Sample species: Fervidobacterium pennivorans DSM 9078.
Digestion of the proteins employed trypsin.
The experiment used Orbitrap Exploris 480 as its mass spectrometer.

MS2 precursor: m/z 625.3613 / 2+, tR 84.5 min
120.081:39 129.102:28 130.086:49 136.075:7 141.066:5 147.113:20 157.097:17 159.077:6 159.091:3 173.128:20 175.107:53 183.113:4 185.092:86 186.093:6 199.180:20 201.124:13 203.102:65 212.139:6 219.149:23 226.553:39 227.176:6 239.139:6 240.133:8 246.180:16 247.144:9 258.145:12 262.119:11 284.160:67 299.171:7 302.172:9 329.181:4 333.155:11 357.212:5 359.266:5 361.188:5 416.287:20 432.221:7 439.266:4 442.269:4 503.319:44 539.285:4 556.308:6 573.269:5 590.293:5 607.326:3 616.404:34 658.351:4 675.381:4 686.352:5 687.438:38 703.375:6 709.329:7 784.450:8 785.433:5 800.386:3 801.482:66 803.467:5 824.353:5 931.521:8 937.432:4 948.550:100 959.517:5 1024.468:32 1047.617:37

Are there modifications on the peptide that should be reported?
No reportable modification.

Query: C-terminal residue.
The residue is lysine (K).

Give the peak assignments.
y1 +K = 147.113; y2 +V = 246.180; y3 +L = 359.266; y4 +G = 416.287; y5 +S = 503.319; y6 +I = 616.404; y7 +A = 687.438; y8 +N = 801.482; y9 +F = 948.550; y10 +V = 1047.617; b2 +TT = 203.102; b3 +V = 302.172; y1-H2O = 129.102; y1-NH3 = 130.086; y8-NH3 = 784.450; y9-NH3 = 931.521; b2-H2O = 185.092; b3-H2O = 284.160; a2 = 175.107; internal TV-CO = 173.128; internal TV-H2O = 183.113; internal TV = 201.124; internal VF-CO = 219.149; internal ISG-H2O = 240.133; internal VF = 247.144; internal ISG = 258.145; internal FN = 262.119; internal NAI = 299.171; internal AISG = 329.181; internal FNA = 333.155; internal SGLV = 357.212; internal VFN = 361.188; internal VFNA = 432.221; imm(F) = 120.081

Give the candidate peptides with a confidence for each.
TTVFNAISGLVK, almost certain, 99%

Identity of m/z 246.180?
Identity of m/z 246.180: y2 - the last 2 residues (VK), charge 1+.

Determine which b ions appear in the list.
b2 and b3.